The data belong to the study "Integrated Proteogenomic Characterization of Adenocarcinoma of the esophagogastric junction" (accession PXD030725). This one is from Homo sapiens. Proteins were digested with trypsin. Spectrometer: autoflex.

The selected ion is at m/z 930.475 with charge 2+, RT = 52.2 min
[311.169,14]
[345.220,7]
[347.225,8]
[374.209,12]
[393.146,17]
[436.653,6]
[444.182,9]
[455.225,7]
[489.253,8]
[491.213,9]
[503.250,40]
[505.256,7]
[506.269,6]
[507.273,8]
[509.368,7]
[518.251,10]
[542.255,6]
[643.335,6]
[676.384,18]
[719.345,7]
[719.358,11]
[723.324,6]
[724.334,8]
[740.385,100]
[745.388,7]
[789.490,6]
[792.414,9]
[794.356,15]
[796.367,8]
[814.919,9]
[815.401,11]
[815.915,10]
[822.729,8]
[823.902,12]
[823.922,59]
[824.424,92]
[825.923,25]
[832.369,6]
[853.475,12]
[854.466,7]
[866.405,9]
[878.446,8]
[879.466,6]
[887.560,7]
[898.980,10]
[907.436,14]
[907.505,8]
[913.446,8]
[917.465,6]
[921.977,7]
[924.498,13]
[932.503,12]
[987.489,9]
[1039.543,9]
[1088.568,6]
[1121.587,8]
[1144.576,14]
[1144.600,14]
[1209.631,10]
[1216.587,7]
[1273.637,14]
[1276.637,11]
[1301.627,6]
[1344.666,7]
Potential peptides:
#1 NVPIYEGYALPHAIM[Oxidation]R	very high, 98%
Modified residues: oxidation on M15
Elemental formula: C85H130N22O23S
Calculated mass: 1858.9400 Da
Backbone bonds with an ion: 9 of 15
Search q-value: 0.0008
Precursor neutral mass: 1858.935 Da
Cleavage: one end was not made by the enzyme
Residues whose order the peaks leave open: N1-V2, I4-Y5, G7-Y8, A13-R16
Ion assignments:
- y4, 506.269
- y5, 643.335
- y6, 740.385
- y7, 853.475
- y8, 924.498
- y10, 1144.600
- y11, 1273.637
- y14++, 823.922
- b3, 311.169
- y4-NH3, 489.253
- y6-CH4SO, 676.384
- y11-CH4SO, 1209.631
- y14-H2O++, 814.919
- y14-NH3++, 815.401
- parent-NH3++, 921.977
- internal PIY, 374.209
- internal PIYE, 503.250
- y14++ isotope, 824.424